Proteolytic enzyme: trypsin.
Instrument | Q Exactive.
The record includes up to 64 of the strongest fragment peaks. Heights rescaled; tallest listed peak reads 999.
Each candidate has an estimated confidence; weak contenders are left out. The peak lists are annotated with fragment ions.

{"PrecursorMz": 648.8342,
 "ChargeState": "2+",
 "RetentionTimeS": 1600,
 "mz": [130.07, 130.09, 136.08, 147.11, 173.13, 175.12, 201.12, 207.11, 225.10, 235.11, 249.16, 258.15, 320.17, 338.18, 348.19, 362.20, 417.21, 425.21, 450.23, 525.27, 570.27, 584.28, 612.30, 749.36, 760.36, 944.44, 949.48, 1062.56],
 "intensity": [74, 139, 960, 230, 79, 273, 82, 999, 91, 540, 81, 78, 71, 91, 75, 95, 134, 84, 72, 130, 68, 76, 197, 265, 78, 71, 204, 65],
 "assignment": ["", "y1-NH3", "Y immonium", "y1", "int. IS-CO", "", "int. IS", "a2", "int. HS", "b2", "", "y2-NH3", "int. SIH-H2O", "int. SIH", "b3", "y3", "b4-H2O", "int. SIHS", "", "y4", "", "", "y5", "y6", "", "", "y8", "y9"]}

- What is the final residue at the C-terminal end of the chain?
  That is lysine (K).

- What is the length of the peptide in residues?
  It has 11 residues.

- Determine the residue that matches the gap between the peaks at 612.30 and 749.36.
  The spacing comes out at 137.06. That corresponds to histidine (H), residue mass 137.06.

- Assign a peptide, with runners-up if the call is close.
  AYISIHSYSQK
Certainty: confident, 99%

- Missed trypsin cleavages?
  Count: 0.

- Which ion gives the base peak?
  You are looking at a2 at m/z 207.11, which corresponds to the first 2 residues (AY), charge 1+, minus CO.